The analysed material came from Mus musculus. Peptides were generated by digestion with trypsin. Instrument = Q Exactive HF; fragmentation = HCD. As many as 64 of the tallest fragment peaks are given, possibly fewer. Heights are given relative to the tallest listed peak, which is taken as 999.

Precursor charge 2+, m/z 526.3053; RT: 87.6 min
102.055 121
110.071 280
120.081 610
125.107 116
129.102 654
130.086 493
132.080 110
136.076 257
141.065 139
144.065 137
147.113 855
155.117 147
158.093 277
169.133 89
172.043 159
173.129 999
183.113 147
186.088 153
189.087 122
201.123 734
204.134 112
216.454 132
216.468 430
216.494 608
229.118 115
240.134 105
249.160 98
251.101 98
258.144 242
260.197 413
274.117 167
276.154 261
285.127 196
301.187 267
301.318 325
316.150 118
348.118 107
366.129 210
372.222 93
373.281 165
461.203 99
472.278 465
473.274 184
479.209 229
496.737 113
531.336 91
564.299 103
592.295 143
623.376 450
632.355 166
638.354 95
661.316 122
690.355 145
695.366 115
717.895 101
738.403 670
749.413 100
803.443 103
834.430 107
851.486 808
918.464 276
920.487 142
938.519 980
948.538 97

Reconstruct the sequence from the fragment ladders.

Precursor (2+) at m/z 526.3053: neutral mass 1050.596 Da.

In the y series, reading runs from the C-terminus and begins at water plus a proton (19.018):
y1 147.113: +128.095 = K
y2 260.197: +113.084 = L/I
y3 373.281: +113.084 = L/I
y5 623.376: +250.095 = a mass that would fit C + F, or S + Y
y6 738.403: +115.027 = D
y7 851.486: +113.083 = L/I
y8 938.519: +87.033 = S
What is left from the last y ion to MH+: 113.08 = L/I

Sequence with mass gaps: LSLD[250.095 Da]LLK. Mass does not tell L from I, so L stands for either.

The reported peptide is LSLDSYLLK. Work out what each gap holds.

SY weighs 250.095, for the gap of 250.095.
Whole peptide: calculated 1050.596 Da, measured 1050.596.

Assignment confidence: 99%
Matched peaks: 147.11 is y1, 260.20 is y2, 373.28 is y3, 623.38 is y5, 738.40 is y6, 851.49 is y7, 938.52 is y8, 201.12 is b2, 129.10 is y1-H2O, 130.09 is y1-NH3, 183.11 is b2-H2O, 661.32 is b6-H2O, 173.13 is a2, 229.12 is internal LD, 251.10 is internal SY, 316.15 is internal SLD, 348.12 is internal DSY-H2O, 366.13 is internal DSY, 136.08 is Imm-Y